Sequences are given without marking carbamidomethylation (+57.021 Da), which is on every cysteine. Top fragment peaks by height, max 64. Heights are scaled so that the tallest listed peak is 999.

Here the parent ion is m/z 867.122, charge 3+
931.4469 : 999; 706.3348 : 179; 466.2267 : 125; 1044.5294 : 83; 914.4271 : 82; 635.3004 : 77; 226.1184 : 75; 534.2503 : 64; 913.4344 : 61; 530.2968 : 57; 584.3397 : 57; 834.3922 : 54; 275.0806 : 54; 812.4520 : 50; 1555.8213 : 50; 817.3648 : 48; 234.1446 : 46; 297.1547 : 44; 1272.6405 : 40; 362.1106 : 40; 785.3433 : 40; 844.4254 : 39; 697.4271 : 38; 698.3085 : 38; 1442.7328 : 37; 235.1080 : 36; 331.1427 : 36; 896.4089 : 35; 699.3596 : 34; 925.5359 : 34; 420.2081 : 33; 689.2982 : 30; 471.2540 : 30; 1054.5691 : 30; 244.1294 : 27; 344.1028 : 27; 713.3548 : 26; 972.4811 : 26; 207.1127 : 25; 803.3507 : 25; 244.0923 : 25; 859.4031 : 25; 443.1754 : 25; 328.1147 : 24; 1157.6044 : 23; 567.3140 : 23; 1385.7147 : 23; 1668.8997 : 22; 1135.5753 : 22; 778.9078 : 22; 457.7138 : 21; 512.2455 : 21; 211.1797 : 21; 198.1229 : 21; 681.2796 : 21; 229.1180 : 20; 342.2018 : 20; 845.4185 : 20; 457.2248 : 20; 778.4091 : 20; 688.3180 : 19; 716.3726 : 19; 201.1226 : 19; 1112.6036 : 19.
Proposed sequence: GICNSVLDILDKNLIPQATNGESK
Est. probability: 0.99
PTMs: only the fixed ones
Matched intensity: 75%
Protein: 14-3-3 protein epsilon (MEDL_53474, A0A8S3UF93)
Protein positions: 95-118
Measured neutral mass: 2598.344 Da
Peak annotations: 198.1229 (internal-PQ-CO), 201.1226 (internal-LD-CO), 226.1184 (internal-PQ), 229.1180 (internal-LD), 234.1446 (y2), 244.1294 (internal-DK), 275.0806 (internal-CN), 297.1547 (internal-PQA), 331.1427 (b3), 342.2018 (internal-LDI), 344.1028 (internal-CNS-H2O), 362.1106 (internal-CNS), 420.2081 (y4), 457.2248 (y9-H2O(2+)), 457.7138 (y9-NH3(2+)), 466.2267 (y9(2+)), 471.2540 (internal-LDKN), 512.2455 (internal-PQATN), 534.2503 (y5), 635.3004 (y6), 688.3180 (y7-H2O), 706.3348 (y7), 713.3548 (b13-NH3(2+)), 778.4091 (b14(2+)), 778.9078 (b14(2+) 13C), 817.3648 (y8-NH3), 834.3922 (y8), 859.4031 (b8), 913.4344 (y9-H2O), 914.4271 (y9-NH3), 931.4469 (y9), 972.4811 (b9), 1044.5294 (y10), 1157.6044 (y11), 1442.7328 (b13), 1555.8213 (b14), 1668.8997 (b15)

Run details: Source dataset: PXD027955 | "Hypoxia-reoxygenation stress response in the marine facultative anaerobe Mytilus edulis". The material is from Mytilus edulis. Digestion: trypsin. Instrument for these spectra: Q Exactive.